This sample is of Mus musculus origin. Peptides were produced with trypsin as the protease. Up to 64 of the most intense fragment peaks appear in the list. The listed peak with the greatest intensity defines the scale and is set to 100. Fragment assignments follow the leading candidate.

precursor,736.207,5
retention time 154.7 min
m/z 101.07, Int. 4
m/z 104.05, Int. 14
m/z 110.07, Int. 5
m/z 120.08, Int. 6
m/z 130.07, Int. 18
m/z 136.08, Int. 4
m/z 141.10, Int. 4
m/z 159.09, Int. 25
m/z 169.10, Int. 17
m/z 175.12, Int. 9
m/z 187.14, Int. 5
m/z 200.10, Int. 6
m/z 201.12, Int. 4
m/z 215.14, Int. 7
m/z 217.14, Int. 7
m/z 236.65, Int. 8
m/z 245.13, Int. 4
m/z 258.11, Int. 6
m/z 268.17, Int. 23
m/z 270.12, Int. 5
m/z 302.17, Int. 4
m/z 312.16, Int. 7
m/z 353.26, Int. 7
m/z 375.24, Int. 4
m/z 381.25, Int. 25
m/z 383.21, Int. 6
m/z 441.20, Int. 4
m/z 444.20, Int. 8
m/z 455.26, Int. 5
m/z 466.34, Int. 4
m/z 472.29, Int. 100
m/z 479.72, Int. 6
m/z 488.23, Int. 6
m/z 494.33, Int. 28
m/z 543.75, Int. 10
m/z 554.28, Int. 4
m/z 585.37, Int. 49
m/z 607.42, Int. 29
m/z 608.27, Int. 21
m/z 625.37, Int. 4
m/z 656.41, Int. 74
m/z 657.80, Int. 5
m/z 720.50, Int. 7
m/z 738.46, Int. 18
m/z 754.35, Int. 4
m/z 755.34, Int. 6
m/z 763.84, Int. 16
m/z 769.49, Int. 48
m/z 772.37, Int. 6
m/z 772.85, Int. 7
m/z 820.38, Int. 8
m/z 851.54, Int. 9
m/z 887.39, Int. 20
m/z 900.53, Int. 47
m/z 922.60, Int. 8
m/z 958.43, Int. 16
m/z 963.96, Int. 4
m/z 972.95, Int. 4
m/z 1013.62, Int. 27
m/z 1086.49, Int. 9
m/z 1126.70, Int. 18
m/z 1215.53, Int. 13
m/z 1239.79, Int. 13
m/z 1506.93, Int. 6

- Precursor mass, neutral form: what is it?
  3675.999 Da [(m/z − 1.00728) × 5].

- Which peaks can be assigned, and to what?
  472.29: y4; 656.41: y6; 585.37: y5; 769.49: y7; 900.53: y8; 607.42: internal PAVILI; 494.33: internal PAVIL; 1013.62: y9; 159.09: Imm-W; 381.25: internal LPAV; 268.17: internal PAV; 608.27: b11^2; 887.39: b8; 1126.70: y10; 169.10: internal PA; 763.84: b14-H2O^2; 958.43: b9; 104.05: Imm-M; 1215.53: b11; 1239.79: y11; 543.75: b10^2; 175.12: y1; 1086.49: b10; 820.38: b15-H2O^2; 444.20: b8^2; 236.65: y4^2; 217.14: internal IM-CO; 215.14: b2; 772.85: b14^2; 1506.93: y14; 200.10: internal AQ; 479.72: b9^2; 258.11: internal QE; 772.37: b7; 187.14: a2; 455.26: y4-NH3; 110.07: Imm-H; 657.80: b12^2; 963.96: b17-H2O^2; 245.13: internal IM; 972.95: b17^2; 201.12: internal SL; 101.07: Imm-Q; 754.35: b7-H2O; 141.10: internal PA-CO; 375.24: y3

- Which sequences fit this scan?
  LTHTSTMDAQEVETIWTILPAVILIMIALPSLR [secure]

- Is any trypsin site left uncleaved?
  It has none.

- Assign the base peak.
  The ion y4 gives the peak at m/z 472.29; it corresponds to the last 4 residues (PSLR), charge 1+.

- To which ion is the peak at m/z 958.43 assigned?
  mz=958.43; ion=b9; description=the first 9 residues (LTHTSTMDA), charge 1+

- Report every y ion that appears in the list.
  y1, y3, y4, y5, y6, y7, y8, y9, y10, y11 and y14.